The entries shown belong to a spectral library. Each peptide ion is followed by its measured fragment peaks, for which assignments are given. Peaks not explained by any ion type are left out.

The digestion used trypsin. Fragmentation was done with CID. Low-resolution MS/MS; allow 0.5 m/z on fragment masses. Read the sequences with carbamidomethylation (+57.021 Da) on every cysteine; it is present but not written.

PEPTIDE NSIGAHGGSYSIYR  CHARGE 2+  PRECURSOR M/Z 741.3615
315.30 7 b3
338.37 8 y2
344.35 7 a4
425.33 6 b5-H2O
520.43 28 y9++ or y4-H2O
552.33 8 a6
563.39 11 b6-NH3
580.38 21 b6
584.60 27 y11++
637.33 8 b7
641.05 42 y12++
683.48 6 y5-H2O
684.50 11 y13++ or y5-NH3
845.43 31 y7
902.50 100 y8
903.67 22 y8 isotope
1039.58 58 y9
1040.69 15 y9 isotope
1144.72 8 b12
1167.65 49 y11
1168.60 10 y11 isotope
Certainty: 99%